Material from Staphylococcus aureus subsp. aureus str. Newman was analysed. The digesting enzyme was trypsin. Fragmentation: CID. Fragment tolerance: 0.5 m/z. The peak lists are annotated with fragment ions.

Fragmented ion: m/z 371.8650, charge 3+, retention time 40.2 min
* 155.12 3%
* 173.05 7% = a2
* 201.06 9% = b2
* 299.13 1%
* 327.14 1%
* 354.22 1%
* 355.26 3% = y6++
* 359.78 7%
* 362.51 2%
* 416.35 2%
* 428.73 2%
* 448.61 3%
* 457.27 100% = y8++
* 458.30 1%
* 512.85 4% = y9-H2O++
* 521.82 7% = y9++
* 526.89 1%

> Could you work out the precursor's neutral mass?
Take the m/z, subtract 1.00728, multiply what remains by 3, and you get 1112.573 Da.

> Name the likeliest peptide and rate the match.
AEGFNHVIAR (very strong, 99%)

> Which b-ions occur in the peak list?
b2.